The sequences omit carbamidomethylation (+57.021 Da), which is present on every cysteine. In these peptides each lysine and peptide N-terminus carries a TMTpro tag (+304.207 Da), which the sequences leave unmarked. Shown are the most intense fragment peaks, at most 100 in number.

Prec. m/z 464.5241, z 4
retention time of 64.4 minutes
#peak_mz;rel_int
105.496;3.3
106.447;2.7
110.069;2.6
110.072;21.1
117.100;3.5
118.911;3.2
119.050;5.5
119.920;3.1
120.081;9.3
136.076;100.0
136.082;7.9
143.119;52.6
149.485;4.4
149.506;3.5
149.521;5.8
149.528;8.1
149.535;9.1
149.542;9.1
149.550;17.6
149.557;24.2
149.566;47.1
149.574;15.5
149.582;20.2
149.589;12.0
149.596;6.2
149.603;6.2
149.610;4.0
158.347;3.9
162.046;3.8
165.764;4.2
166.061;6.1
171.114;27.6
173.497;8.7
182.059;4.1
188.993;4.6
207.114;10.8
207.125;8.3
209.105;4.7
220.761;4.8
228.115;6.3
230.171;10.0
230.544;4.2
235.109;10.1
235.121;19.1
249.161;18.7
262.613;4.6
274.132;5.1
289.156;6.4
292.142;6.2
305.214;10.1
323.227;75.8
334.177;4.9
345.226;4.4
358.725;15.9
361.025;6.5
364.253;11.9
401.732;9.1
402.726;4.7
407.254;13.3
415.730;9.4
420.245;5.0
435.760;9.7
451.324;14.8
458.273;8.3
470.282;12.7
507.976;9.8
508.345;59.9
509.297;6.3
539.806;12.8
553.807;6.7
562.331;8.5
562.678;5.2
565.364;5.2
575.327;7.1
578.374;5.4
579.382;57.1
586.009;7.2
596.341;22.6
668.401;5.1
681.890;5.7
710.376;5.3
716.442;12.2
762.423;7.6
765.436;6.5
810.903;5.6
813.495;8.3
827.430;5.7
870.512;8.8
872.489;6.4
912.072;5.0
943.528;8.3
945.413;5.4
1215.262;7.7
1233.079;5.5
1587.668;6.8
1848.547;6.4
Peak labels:
m/z 110.07: Imm-H
m/z 120.08: Imm-F
m/z 136.08: Imm-Y
m/z 292.14: int. GPH
m/z 305.21: tag ion
m/z 358.73: y4(2+)
m/z 407.25: y5(2+)
m/z 435.76: y6(2+)
m/z 451.32: y1
m/z 508.35: y2
m/z 509.30: y7(2+)
m/z 579.38: y3
m/z 716.44: y4
m/z 813.50: y5
m/z 870.51: y6
Best match: VAYISFGPHAGK [0.99]
Elemental formula: C75[13C]14H137N17[15N]4O21; Monoisotopic mass: 1854.0649 Da; Matched intensity: 31%; Backbone bonds with an ion: 7 of 11; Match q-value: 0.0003; Neutral mass: 1854.067 Da; Order not fixed by the main ion series: V1-S5

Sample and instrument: Source species: Mus musculus. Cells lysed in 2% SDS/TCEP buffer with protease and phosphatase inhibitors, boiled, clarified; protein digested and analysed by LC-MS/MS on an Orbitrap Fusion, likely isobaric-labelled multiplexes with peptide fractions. The protease here was trypsin. Acquisition: HCD on Orbitrap Fusion.